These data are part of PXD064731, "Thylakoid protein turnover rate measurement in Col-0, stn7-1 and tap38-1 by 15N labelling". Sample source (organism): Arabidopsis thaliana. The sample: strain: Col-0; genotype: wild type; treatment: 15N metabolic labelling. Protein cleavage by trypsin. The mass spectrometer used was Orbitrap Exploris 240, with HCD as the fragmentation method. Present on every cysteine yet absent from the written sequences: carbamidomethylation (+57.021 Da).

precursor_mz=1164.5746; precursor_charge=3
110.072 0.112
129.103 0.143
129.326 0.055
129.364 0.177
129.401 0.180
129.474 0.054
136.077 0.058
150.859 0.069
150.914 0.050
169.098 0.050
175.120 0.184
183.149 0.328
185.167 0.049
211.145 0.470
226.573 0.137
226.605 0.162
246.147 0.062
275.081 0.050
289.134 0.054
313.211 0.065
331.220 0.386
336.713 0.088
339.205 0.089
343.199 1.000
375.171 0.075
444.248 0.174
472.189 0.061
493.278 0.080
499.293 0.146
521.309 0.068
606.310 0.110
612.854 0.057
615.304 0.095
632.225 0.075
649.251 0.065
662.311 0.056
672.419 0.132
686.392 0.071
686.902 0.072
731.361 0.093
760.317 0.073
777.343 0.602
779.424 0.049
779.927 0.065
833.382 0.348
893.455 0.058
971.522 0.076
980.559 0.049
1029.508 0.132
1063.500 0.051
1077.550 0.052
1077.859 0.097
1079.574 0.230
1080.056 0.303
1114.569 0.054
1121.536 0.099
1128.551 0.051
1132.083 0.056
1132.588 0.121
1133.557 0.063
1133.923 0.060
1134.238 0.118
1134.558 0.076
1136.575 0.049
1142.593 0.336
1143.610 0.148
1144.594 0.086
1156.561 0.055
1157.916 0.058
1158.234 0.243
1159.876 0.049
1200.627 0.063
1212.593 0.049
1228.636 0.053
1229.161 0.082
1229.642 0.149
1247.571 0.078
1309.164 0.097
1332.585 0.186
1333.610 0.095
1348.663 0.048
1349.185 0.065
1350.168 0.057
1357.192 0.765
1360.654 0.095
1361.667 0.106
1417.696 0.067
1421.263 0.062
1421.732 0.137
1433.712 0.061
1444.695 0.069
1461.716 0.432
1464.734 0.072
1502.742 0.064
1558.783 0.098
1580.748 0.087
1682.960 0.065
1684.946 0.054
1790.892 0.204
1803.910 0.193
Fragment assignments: 175.12 (y1 +R) | 331.22 (y2 +R) | 672.42 (y5 +IID) | 336.71 (y5++) | 499.29 (y8++ +PLD) | 612.85 (y10++ +NL) | 686.39 (y11++ +F) | 779.42 (y13++ +GE) | 1079.57 (y18++) | 1228.64 (y22++) | 1357.19 (y24++ +PC) | 375.17 (b3 +KMD) | 649.25 (b5 +NC) | 777.34 (b6 +K) | 1332.59 (b12) | 313.21 (y2-H2O) | 980.56 (y8-NH3) | 1348.66 (y24-NH3++) | 472.19 (b4-NH3) | 632.23 (b5-NH3) | 760.32 (b6-NH3) | 1157.92 (precursor-H2O+++) | 1158.23 (precursor-NH3+++) | 275.08 (internal CGG) | 339.21 (internal GAIP) | 779.93 (y13++ isotope)
Interpretation: KMDNCKPCGGAIPLCMVGEFNLPLDIIDRR picked at isotope +2 [high, 85%] / something else [very low, 15%]
Modifications: only the fixed ones | Source protein: Geranylgeranyl diphosphate reductase, chloroplastic (CHLP, Q9CA67) | Protein positions: 87-116 | Organism: Arabidopsis thaliana | Neutral mass: 3490.702 Da (M+2 peak)